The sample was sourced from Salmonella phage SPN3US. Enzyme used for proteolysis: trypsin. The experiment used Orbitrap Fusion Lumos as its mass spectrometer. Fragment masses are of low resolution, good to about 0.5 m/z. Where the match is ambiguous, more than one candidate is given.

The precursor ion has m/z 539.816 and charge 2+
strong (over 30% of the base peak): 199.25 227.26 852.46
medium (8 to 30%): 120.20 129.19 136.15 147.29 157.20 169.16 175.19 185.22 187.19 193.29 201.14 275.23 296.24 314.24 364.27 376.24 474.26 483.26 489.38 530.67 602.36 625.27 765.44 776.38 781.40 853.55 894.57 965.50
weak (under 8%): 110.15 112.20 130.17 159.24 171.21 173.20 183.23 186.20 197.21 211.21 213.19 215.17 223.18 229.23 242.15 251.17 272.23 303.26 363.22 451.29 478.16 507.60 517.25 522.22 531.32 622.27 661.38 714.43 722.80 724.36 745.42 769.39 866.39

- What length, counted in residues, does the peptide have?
  A total of 9 residues.

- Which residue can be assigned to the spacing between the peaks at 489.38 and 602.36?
  Gap of 112.98 observed, consistent with residue mass 113.08 for leucine or isoleucine (L/I).

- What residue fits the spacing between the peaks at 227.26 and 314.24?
  The observed gap, 86.98, agrees with the residue mass of serine (S), 87.03.

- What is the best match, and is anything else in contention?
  {"ILSYLLSNR": "very strong"}

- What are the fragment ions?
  [(136.15, "Imm-Y"), (157.20, "y1-18"), (175.19, "y1"), (199.25, "a2"), (227.26, "b2"), (272.23, "y2-17"), (296.24, "b3-18"), (314.24, "b3"), (376.24, "y3"), (474.26, "y8-18^2"), (483.26, "y8^2"), (489.38, "y4"), (530.67, "precursor-18^2"), (602.36, "y5"), (765.44, "y6"), (852.46, "y7"), (853.55, "y7+i"), (965.50, "y8")]

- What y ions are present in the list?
  y1, y3, y4, y5, y6, y7 and y8.